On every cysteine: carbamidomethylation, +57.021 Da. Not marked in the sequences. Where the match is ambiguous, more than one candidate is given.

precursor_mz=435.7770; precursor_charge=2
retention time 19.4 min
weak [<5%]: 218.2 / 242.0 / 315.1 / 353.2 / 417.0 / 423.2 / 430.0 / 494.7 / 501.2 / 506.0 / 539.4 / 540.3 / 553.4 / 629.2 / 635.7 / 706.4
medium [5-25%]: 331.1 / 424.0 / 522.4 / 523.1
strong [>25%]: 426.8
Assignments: 331.1 = y3, 430.0 = y4, 501.2 = y5, 629.2 = y6, 315.1 = y6^2+, 242.0 = b2, 353.2 = b3-17, 424.0 = b4-17, 523.1 = b5-17, 426.8 = precursor-18^2+
Rank 1: QLQAVLAK (confidence 0.99)
PTMs: none | Formula: C39H71N11O11 | Monoisotopic mass: 869.5335 Da | Error: +6.9 ppm | Share of listed intensity explained: 83% | Species: Trichococcus patagoniensis | Measured neutral mass: 869.539 Da | Order not shown by the fragments: Q1-L2, L6-K8

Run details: Biological source: Trichococcus patagoniensis. Conditions of this sample: strain: DSM 18806T; material: cells; treatment: growth at 0 °C; extract: French press lysate, in-gel tryptic digest; fraction: gel slice a. Proteolytic enzyme: trypsin. Instrument and fragmentation method: LTQ Orbitrap, CID. Fragment tolerance: 0.5 m/z.